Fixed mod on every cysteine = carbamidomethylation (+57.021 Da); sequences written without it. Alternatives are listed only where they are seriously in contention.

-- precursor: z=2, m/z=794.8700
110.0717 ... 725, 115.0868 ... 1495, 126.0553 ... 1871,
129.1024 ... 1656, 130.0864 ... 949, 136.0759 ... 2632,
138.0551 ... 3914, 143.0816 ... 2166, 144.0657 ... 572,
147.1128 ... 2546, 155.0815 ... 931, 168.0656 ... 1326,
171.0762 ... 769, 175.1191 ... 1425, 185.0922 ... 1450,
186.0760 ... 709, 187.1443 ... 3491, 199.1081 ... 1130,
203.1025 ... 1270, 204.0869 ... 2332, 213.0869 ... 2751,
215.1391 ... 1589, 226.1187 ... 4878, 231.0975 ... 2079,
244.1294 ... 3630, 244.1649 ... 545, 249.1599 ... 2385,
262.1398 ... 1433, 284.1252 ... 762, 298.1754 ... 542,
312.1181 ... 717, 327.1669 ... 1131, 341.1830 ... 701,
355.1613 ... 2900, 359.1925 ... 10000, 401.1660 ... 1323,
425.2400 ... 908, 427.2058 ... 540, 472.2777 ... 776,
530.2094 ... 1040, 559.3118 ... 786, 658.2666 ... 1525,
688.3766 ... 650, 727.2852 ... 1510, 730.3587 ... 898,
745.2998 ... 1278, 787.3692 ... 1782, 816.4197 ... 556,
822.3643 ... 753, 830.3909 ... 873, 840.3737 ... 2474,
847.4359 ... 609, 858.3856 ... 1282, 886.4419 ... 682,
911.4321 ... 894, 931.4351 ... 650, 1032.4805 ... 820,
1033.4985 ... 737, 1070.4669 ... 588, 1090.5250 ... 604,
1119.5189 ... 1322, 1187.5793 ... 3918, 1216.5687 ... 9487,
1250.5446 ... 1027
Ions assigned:
147.11,y1+ +K
262.14,y2+ +D
359.19,y3+ +P
472.28,y4+ +I
559.31,y5+ +S
931.44,y8+ +DEQ
1032.48,y9+ +T
1119.52,y10+ +S
1216.57,y11+ +P
143.08,b2+ +AA
244.13,b3+ +T
129.10,y1-H2O+
130.09,y1-NH3+
341.18,y3-H2O+
226.12,b3-H2O+
355.16,b4-H2O+
115.09,a2+
185.09,internal PS
203.10,internal TE-CO
213.09,internal PD
231.10,internal TE
298.18,internal SIP
401.17,internal PSTD
530.21,internal PSTDE
658.27,internal PSTDEQ
Rank 1: AATEPSTDEQSIPDK (confidence 0.99)
Molecular formula: C65H105N17O29
Calculated monoisotopic mass: 1587.7264 Da
Error: -0.6 ppm
Matched intensity: 53%
Backbone bonds with an ion: 11 of 14
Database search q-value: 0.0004
Residues whose order the peaks leave open: D8-Q10

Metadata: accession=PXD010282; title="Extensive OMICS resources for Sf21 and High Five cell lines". The study covers Spodoptera frugiperda and Trichoplusia ni. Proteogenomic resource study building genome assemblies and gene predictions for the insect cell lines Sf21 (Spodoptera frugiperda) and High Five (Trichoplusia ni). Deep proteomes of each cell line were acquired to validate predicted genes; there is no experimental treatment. Sample conditions: strain: Sf21; material: cells; extract: tryptic peptides, high pH reversed-phase prefractionated; method: MaxQuant Andromeda peak list, HCD FTMS. The digestion used trypsin. The peak lists were processed by MaxQuant, which moves fragments of known charge to their 1+ m/z.